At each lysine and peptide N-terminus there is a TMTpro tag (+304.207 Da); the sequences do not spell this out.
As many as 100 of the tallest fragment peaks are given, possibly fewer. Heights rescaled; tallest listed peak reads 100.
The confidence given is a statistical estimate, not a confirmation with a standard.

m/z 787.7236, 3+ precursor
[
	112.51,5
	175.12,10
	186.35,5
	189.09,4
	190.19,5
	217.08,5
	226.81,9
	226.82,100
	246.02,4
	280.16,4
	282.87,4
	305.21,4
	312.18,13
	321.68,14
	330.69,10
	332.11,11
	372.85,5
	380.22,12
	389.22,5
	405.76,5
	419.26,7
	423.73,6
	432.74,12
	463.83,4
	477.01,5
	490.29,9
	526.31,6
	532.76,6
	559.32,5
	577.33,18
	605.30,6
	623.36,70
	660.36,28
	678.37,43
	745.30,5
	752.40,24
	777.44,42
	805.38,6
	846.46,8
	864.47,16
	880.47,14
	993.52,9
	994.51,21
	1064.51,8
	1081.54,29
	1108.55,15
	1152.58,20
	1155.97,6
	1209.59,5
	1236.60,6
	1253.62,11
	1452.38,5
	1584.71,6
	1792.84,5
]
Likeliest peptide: NASTVSEDTASNQEPTLHR
Match probability: 99%
Chemical formula: C90[13C]7H158N28[15N]2O38 | Calculated monoisotopic mass: 2360.1529 Da | Cleavages seen: 17 of 18 | Measured neutral mass: 2360.149 Da | Order not shown by the fragments: T16-L17
Annotated peaks: y1 = 175.12, y2 = 312.18, y4 = 526.31, y5 = 623.36, y6 = 752.40, y7 = 880.47, y8 = 994.51, y9 = 1081.54, y10 = 1152.58, y11 = 1253.62, y14 = 1584.71, b1 = 419.26, b2 = 490.29, b3 = 577.33, b4 = 678.37, b5 = 777.44, b6 = 864.47, b7 = 993.52, b8 = 1108.55, b9 = 1209.59, y9-NH3 = 1064.51, y9-NH3++ = 532.76, y11-NH3 = 1236.60, b4-H2O = 660.36, b6-H2O = 846.46, internal-ST = 189.09, internal-SE = 217.08, internal-SED = 332.11, cleaved tag = 305.21

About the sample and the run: Proteolysis was carried out with trypsin. Measurements were performed with Orbitrap Fusion Lumos as the instrument.